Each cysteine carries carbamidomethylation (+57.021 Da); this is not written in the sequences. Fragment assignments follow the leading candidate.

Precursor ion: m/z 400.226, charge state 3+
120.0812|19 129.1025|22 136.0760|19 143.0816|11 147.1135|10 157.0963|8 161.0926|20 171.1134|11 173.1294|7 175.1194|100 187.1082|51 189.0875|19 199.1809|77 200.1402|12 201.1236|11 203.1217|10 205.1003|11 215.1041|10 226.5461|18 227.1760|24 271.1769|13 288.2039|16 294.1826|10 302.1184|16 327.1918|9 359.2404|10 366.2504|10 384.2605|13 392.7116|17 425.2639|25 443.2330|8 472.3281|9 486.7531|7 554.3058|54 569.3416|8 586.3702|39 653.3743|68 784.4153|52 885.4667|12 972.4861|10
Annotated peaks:
y(1): 175.12
y(2): 288.20
y(3): 425.26
y(4): 554.31
y(5): 653.37
y(5)^2: 327.19
y(6): 784.42
y(6)^2: 392.71
y(7): 885.47
y(7)^2: 443.23
y(8)^2: 486.75
b(2): 227.18
y(2)-NH3: 271.18
a(2): 199.18
int(ST-CO): 161.09
int(LS-CO): 173.13
int(ST): 189.09
int(LS): 201.12
Peptide matches:
  LLSTMVEHIR (99%)
PTMs: none
Share of listed intensity explained: 61%
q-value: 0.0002
Order taken from the database: none

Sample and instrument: The specimen is from Fervidobacterium pennivorans DSM 9078. Recorded for this sample: strain: DSM 9078; genome: CP003260. Digest: trypsin. The instrument in this experiment was Orbitrap Exploris 480.